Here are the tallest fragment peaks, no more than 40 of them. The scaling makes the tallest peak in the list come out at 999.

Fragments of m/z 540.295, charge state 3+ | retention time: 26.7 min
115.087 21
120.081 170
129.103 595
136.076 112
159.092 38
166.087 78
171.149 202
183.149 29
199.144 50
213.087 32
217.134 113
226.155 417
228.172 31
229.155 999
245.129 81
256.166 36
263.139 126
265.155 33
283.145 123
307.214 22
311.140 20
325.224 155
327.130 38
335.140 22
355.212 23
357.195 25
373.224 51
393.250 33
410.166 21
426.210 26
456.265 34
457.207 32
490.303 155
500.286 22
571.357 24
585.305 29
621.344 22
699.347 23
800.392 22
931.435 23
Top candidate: VVKPFPDNTMPKVF (prob. 0.99)
PTMs: none; Molecular formula: C77H119N17O19S; Calculated mass: 1617.8589 Da; Explained intensity: 19%; Cleavages seen: 7 of 13; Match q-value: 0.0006; Source protein: Putative dihem cytochrome c (NITMOv2_3642, A0A0K2GGR8); Residues: 395-408; Protein's organism: Nitrospira moscoviensis; Precursor neutral mass: 1617.863 Da; Order not shown by the fragments: K3-F5, P6-T9
Annotation: a2 at 171.15, Imm-F at 120.08, y4 at 490.30, y1 at 166.09, b2 at 199.14, y3 at 393.25, y2 at 265.16, b5 at 571.36, y5 at 621.34

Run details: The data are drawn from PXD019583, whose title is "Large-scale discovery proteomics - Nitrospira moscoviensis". The sample originates from Nitrospira moscoviensis. Experimental condition: strain: M-1; genome: NZ_CP011801.1; material: cells; medium: NOB mineral salts medium with nitrite; setting: membrane bioreactor, steady state; extract: membrane protein fraction (DDM solubilised). The digesting enzyme was chymotrypsin. For these measurements the instrument was Q Exactive.